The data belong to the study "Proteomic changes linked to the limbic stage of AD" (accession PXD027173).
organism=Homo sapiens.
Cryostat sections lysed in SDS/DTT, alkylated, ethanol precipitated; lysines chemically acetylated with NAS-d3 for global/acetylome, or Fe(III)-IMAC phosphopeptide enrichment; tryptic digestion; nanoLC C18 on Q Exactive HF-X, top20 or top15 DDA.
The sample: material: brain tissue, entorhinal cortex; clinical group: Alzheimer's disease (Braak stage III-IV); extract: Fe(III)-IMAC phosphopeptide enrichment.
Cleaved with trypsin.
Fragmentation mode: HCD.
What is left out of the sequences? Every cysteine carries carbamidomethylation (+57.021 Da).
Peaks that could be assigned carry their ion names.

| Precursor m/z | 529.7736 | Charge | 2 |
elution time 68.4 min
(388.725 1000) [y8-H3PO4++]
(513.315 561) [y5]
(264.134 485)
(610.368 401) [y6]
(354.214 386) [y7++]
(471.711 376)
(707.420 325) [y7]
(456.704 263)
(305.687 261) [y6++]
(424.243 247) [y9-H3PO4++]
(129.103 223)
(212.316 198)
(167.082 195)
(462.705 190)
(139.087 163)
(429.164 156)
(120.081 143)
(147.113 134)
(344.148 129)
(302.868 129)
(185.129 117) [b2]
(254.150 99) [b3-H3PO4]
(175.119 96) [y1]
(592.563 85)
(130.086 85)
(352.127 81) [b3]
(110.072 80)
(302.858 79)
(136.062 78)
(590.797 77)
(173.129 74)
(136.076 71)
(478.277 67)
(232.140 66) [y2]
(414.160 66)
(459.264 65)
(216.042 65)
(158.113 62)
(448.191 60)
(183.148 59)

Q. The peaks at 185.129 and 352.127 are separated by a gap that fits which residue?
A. Delta = 166.998; match: serine (S) with phosphorylation (residue mass 166.998).

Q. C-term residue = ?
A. R (arginine).

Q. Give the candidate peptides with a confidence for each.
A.
1. LAS(+79.97)PPPALGR (confident, 99%)

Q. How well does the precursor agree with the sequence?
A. Theory gives m/z 529.7733; the error is then +0.5 ppm.